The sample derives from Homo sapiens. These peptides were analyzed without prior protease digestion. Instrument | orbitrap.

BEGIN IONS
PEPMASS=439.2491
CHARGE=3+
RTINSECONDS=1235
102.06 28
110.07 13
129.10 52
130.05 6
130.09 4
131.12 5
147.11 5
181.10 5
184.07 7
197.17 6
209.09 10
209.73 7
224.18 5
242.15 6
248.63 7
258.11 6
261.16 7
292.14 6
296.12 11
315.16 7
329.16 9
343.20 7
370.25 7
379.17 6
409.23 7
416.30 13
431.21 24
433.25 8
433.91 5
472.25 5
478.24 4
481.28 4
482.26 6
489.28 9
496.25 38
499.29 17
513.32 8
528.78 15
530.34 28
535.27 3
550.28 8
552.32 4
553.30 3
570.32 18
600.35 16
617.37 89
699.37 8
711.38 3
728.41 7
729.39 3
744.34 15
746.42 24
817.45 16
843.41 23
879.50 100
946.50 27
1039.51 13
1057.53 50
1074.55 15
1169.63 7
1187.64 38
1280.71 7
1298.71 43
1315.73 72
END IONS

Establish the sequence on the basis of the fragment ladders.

For the precursor at m/z 439.2491 in charge state 3+, the neutral mass is 1314.725 Da.

y ladder as read from the C-terminus, with water plus a proton (19.018) as the base:
y1 147.11: +128.09 = K
y3 416.30: +269.19 = possibly L/I + R (order not shown)
y4 530.34: +114.04 = N
y5 617.37: +87.03 = S
y6 746.42: +129.05 = E
y7 817.45: +71.03 = A
y8 946.50: +129.05 = E
y9 1074.55: +128.05 = Q
y10 1187.64: +113.09 = L/I
Last y ion to whole peptide (MH+): 128.09 = K

From the N-terminus, the b series, with one proton (1.007) as its origin:
b? 370.25: +369.24 = an unresolved gap
b? 499.29: +129.04 = E
b? 570.32: +71.03 = A
b? 699.37: +129.05 = E
b? 1169.63: +470.26 = an unresolved gap
From the last b ion up to MH+ less water: 128.09 = K

Together the steps give KLQEAESN(269.19 Da)K, with each open stretch written as its mass. Read L as L or I.

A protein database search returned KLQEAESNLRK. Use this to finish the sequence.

LR accounts for the 269.19 gap (calc. 269.185).
The peptide's calculated mass is 1314.726 Da.

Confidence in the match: 0.99
Explained peaks: imm E (102.06), y1-H2O (129.10), y1-NH3 (130.09), y1 (147.11), b2-H2O (224.18), int LQ (242.15), int QE (258.11), int SNL (315.16), b3 (370.25), y7 2+ (409.23), y3 (416.30), parent-H2O 3+ (433.25), b4-H2O (481.28), b4-NH3 (482.26), b4 (499.29), y4-NH3 (513.32), y9-H2O 2+ (528.78), y4 (530.34), b5-H2O (552.32), b5-NH3 (553.30), b5 (570.32), y5-NH3 (600.35), y5 (617.37), b6 (699.37), y6-H2O (728.41), y6-NH3 (729.39), y6 (746.42), y7 (817.45), y8 (946.50), y9-NH3 (1057.53), y9 (1074.55), b10 (1169.63), y10 (1187.64), parent (1315.73)